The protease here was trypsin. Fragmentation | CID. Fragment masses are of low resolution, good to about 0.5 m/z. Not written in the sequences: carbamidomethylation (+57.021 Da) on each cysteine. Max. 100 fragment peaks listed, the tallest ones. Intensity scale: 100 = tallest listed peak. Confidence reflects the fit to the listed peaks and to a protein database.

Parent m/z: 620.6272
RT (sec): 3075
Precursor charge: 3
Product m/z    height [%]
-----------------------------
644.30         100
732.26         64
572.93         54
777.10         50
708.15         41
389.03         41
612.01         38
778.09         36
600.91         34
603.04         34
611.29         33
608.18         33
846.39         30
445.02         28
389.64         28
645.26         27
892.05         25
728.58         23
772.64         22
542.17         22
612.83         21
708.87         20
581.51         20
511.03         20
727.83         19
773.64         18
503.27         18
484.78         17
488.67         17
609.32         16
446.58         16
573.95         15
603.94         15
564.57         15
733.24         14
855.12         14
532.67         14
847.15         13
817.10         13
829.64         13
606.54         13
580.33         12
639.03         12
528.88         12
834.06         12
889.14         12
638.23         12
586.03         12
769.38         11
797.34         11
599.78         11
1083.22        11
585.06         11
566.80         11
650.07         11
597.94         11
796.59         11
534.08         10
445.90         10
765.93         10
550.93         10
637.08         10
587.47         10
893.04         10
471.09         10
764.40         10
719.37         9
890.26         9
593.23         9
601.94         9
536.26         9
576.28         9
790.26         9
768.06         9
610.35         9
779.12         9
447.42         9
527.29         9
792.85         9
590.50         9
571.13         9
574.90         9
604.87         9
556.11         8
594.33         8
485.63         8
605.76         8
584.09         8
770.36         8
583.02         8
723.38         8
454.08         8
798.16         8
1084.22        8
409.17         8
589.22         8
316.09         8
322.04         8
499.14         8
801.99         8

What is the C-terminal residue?
Lysine, written K.

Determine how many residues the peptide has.
It contains 16 residues.

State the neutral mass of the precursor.
1858.860 Da, which is the difference m/z − 1.00728 multiplied by 3.

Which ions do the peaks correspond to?
550.93 y4; 777.10 y6 +PE; 389.03 y6++; 892.05 y7 +D; 503.27 y8++ +I; 644.30 y11++ +GPQ; 708.15 y12++ +Q; 772.64 y13++ +E; 316.09 b3 +SDI; 445.02 b4 +E; 572.93 b5 +Q; 855.12 b8 +GPQ; 484.78 b9++ +I; 1083.22 b10 +D; 542.17 b10++; 590.50 b11++ +P; 719.37 b13++ +EQ; 792.85 b14++ +F; 612.01 b6-H2O; 445.90 b4 isotope; 573.95 b5 isotope; 893.04 y7 isotope; 1084.22 b10 isotope

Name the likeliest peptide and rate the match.
1. SDIEQGPQIDPEQFEK (prob. 99%)

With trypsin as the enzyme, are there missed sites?
No missed cleavages.

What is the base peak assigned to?
The peak at m/z 644.30 comes from y11++, that is, the last 11 residues (GPQIDPEQFEK), charge 2+.

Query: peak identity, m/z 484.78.
The signal at m/z 484.78 corresponds to b9++, namely the first 9 residues (SDIEQGPQI), charge 2+.